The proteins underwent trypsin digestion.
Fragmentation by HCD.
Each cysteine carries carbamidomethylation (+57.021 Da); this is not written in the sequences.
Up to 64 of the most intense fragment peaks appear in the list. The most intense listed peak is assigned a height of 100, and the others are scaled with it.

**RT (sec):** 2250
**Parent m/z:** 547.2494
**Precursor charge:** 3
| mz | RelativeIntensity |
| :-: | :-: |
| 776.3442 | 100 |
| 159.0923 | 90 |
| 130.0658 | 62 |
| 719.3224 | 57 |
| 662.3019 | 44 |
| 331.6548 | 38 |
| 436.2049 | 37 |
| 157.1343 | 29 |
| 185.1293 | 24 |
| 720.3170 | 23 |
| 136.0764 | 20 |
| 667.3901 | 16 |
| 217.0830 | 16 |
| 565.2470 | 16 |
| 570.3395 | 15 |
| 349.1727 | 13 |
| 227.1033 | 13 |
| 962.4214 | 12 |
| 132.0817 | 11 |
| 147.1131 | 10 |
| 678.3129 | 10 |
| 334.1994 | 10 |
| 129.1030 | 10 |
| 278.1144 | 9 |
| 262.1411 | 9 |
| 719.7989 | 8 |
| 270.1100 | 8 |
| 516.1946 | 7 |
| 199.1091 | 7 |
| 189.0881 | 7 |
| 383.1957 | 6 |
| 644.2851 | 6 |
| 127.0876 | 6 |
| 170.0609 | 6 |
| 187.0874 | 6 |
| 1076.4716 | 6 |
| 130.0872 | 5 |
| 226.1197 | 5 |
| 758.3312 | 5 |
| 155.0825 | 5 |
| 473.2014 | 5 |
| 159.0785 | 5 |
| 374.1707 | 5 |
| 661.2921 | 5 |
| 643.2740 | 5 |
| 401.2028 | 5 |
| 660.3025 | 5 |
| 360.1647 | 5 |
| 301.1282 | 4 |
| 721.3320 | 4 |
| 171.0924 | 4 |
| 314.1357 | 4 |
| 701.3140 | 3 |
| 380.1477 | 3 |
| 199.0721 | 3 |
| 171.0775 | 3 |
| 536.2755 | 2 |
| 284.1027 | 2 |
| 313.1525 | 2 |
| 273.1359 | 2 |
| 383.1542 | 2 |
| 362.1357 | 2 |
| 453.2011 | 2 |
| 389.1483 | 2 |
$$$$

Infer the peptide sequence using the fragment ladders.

The 3+ precursor ion, m/z 547.2494, has neutral mass 1638.726 Da.

y-ion ladder, read starting at the C-terminus, from H2O plus a proton (19.018):
y1 147.1131: +128.0953 = K
y2 262.1411: +115.0280 = D
y3 349.1727: +87.0316 = S
y4 436.2049: +87.0322 = S
y5 565.2470: +129.0421 = E
y6 662.3019: +97.0549 = P
y7 719.3224: +57.0205 = G
y8 776.3442: +57.0218 = G
y9 962.4214: +186.0772 = W
y10 1076.4716: +114.0502 = N
The whole peptide (MH+) lies 563.26 above the last y ion, matching a stretch that the mass alone does not identify

b series from the N-terminal end, starting value H+ (1.007):
b2 185.1293: +184.1220 = possibly A + L/I (order not shown)
b4 401.2028: +216.0735 = possibly D + T, or E + S (order not shown)
b6 678.3129: +277.1101 = possibly N + Y (order not shown)

b 401.2028 plus y 1076.4716 differs from the neutral mass plus two protons by 163.07 = Y

That gives {184.1220}{216.0735}YNWGGPESSDK; these steps do not settle the rest.

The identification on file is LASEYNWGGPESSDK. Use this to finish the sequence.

184.1220 = LA (calculated 184.121)
216.0735 = SE (calculated 216.075)
Total: 1638.716 Da calculated, 1638.726 Da from the precursor.

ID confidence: firm
Matched peaks:
127.09 → internal GP-CO
129.10 → y1-H2O
130.09 → y1-NH3
136.08 → imm. Y
147.11 → y1
155.08 → internal GP
157.13 → a2
159.08 → internal AS
159.09 → imm. W
185.13 → b2
189.09 → internal SE-CO
199.07 → internal SE-H2O
199.11 → internal PE-CO
217.08 → internal SE
227.10 → internal PE
262.14 → y2
273.14 → internal NW-CO
278.11 → internal YN
301.13 → internal NW
314.14 → internal PES
331.65 → y6++
349.17 → y3
360.16 → y7++
362.14 → internal SEY-H2O
380.15 → internal SEY
383.20 → b4-H2O
401.20 → b4
436.20 → y4
473.20 → y9-NH3++
516.19 → internal PESSD
565.25 → y5
644.29 → y6-H2O
660.30 → b6-H2O
661.29 → b6-NH3
662.30 → y6
678.31 → b6
701.31 → y7-H2O
719.32 → y7
719.80 → y13-NH3++
758.33 → y8-H2O
776.34 → y8
962.42 → y9
1076.47 → y10